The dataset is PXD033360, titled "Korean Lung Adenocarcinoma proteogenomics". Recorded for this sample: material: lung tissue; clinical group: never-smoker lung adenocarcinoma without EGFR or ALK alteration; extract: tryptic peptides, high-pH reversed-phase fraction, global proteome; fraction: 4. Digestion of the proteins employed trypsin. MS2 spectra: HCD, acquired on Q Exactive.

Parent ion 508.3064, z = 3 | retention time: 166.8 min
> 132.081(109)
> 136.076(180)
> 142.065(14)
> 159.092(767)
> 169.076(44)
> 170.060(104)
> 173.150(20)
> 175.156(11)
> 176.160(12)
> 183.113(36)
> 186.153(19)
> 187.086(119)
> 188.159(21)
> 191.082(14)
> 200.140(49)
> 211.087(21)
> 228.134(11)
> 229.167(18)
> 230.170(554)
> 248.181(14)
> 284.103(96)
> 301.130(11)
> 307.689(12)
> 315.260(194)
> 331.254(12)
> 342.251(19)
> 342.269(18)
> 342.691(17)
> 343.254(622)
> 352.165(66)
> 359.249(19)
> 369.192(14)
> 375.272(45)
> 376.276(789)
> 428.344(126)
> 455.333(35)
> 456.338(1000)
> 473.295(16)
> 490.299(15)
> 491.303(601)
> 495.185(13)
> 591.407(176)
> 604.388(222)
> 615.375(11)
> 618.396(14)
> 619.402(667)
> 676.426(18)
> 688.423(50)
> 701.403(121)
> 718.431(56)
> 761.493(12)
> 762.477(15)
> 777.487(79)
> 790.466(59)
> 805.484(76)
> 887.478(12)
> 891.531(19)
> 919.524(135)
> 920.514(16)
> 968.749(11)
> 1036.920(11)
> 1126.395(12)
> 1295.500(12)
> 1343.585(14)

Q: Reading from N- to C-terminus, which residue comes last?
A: Residue: lysine (K).

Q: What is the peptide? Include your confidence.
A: [+229.1629]-LLYWNLDK[+229.1629]
Confidence: firm

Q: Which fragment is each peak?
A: {"Y immonium": 136.08, "W immonium": 159.09, "int NL-CO": 200.14, "int NL": 228.13, "intact tag": 230.17, "int WN": 301.13, "a(1)": 315.26, "b(1)": 343.25, "y(1)-NH3": 359.25, "y(1)": 376.28, "a(2)": 428.34, "b(2)": 456.34, "y(2)-H2O": 473.30, "y(2)": 491.30, "a(3)": 591.41, "y(3)": 604.39, "b(3)": 619.40, "y(4)-NH3": 701.40, "y(4)": 718.43, "a(4)": 777.49, "b(4)": 805.48, "y(5)-NH3": 887.48, "a(5)": 891.53, "b(5)": 919.52}

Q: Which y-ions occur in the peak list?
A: y1, y2, y3 and y4.

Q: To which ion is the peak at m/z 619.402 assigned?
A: m/z 619.402, ion b(3), the first 3 residues (LLY), charge 1+.

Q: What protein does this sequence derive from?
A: Laminin subunit alpha-3 (LAMA3, Q16787), residues 615 to 622.